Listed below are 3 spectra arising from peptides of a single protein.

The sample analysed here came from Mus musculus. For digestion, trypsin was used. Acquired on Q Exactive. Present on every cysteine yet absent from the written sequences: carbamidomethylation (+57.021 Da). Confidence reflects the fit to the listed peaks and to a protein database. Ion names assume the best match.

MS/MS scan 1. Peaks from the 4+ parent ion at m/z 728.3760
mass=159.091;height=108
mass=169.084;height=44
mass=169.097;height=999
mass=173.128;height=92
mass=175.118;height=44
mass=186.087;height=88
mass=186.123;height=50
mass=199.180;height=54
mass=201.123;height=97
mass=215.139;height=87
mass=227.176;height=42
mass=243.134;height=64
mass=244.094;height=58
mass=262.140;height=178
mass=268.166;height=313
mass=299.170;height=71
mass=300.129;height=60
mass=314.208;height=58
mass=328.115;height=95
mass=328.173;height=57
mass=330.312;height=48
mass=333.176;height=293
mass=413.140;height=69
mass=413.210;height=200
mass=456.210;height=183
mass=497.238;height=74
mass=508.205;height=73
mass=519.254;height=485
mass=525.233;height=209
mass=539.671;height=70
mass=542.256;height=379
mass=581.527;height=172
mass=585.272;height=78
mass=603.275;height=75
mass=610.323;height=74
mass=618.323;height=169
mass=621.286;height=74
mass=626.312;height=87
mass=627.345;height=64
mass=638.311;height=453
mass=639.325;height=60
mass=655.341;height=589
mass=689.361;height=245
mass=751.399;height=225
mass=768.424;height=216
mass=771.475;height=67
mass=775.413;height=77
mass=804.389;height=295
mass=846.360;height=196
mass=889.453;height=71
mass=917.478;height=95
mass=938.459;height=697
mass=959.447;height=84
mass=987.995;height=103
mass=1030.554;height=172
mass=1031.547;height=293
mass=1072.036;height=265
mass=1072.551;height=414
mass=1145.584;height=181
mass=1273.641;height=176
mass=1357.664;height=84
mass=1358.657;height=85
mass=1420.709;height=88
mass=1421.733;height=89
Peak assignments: 262.140 y2 +DK; 333.176 y3 +A; 519.254 y4 +W; 618.323 y5 +V; 689.361 y6 +A; 804.389 y7 +D; 917.478 y8 +L; 1030.554 y9 +L; 1145.584 y10 +D; 1273.641 y11 +Q; 1420.709 y12 +F; 938.459 y16^2; 987.995 y17^2 +V; 1072.036 y19^2 +PA; 243.134 b2 +IE; 542.256 b5 +NAN; 655.341 b6 +L; 768.424 b7 +I; 525.233 b5-NH3; 638.311 b6-NH3; 751.399 b7-NH3; 215.139 a2; 627.345 a6; 169.097 internal-PA; 186.087 internal-NA; 199.180 internal-LI-CO; 227.176 internal-LI; 244.094 internal-EN; 268.166 internal-PAV; 299.170 internal-ANL; 300.129 internal-NAN; 328.115 internal-PDD; 456.210 internal-PDDK; 603.275 internal-PDDKF; 159.091 Imm-W
ID: IENANLIPAVPDDKFQDLLDAVWADK (0.99)

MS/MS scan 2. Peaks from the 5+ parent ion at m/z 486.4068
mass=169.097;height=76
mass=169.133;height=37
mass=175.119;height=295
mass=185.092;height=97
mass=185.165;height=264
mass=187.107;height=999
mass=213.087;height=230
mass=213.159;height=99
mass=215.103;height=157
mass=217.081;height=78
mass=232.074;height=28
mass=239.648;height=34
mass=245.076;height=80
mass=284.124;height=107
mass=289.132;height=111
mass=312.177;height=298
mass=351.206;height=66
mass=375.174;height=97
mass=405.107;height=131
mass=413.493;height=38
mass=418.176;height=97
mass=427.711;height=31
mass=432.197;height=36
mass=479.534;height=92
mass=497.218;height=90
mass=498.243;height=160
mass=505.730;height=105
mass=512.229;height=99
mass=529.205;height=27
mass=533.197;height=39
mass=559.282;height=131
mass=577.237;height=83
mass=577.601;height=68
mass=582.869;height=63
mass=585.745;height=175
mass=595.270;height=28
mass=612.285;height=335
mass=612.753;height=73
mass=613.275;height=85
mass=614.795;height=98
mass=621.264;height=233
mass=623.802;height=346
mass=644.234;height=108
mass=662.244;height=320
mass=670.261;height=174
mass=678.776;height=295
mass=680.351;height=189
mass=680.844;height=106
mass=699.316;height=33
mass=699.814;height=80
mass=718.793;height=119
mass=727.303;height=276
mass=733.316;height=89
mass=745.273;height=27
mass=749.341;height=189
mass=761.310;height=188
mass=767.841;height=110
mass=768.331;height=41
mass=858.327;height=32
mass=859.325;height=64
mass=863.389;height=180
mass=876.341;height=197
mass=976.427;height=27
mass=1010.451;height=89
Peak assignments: 175.119 y1 +R; 312.177 y2 +H; 498.243 y4 +GE; 612.285 y5 +N; 749.341 y6 +H; 375.174 y6^2; 863.389 y7 +N; 432.197 y7^2; 1010.451 y8 +F; 505.730 y8^2; 585.745 y9^2 +C; 621.264 y10^2 +A; 678.776 y11^2 +D; 727.303 y12^2 +P; 215.103 b2 +DV; 876.341 b7; 497.218 y8-NH3^2; 577.237 y9-NH3^2; 612.753 y10-NH3^2; 670.261 y11-NH3^2; 718.793 y12-NH3^2; 768.331 y13-NH3^2; 858.327 b7-H2O; 187.107 a2; 185.092 internal-PD-CO; 213.087 internal-PD; 217.081 internal-DE-CO; 232.074 internal-AC; 245.076 internal-DE; 284.124 internal-PDA; 289.132 internal-CK; 405.107 internal-DEC; 418.176 internal-ECK; 533.197 internal-DECK
ID: DVDECKEVPDACFNHNGEHR (0.99)

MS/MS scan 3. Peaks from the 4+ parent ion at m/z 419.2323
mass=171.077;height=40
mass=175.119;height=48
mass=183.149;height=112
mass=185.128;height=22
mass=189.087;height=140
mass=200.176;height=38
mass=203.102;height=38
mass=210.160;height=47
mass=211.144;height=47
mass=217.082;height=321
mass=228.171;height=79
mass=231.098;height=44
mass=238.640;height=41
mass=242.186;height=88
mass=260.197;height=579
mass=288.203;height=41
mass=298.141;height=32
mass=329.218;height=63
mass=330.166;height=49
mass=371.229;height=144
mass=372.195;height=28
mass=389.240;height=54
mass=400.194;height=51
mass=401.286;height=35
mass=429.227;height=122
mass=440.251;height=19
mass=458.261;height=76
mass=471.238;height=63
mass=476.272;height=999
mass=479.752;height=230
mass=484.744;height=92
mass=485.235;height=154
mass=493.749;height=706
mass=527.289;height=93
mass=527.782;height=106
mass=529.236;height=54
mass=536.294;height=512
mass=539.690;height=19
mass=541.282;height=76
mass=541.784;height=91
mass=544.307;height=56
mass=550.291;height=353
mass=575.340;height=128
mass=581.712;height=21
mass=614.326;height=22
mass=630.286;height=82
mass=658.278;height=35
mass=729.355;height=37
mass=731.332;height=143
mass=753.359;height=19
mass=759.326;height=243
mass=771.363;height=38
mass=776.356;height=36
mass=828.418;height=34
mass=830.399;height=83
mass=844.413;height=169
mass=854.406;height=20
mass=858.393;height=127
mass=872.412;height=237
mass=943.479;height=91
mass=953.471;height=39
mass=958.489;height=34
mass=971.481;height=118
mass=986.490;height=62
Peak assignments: 260.197 y2 +LK; 389.240 y3 +E; 476.272 y4 +S; 238.640 y4^2; 575.340 y5 +V; 544.307 y9^2; 228.171 b2 +KV; 329.218 b3 +T; 458.261 b4 +E; 429.227 b7^2 +ENR; 986.490 b8 +E; 493.749 b8^2; 550.291 b9^2 +L; 242.186 y2-H2O; 371.229 y3-H2O; 210.160 b2-H2O; 211.144 b2-NH3; 440.251 b4-H2O; 484.744 b8-H2O^2; 485.235 b8-NH3^2; 541.282 b9-H2O^2; 200.176 a2; 189.087 internal-SE-CO; 203.102 internal-TE-CO; 217.082 internal-SE; 231.098 internal-TE; 330.166 internal-VTE; 400.194 internal-ENR; 529.236 internal-EENR; 541.784 b9-H2O^2 isotope
ID: KVTEENRELVSELK (0.99)

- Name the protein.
  Thrombospondin-1 (Thbs1, P35441).

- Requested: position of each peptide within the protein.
  IENANLIPAVPDDKFQDLLDAVWADK (61-86), KVTEENRELVSELK (300-313), DVDECKEVPDACFNHNGEHR (588-607).

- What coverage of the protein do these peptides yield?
  Covered: 60 of 1170 residues = 5%.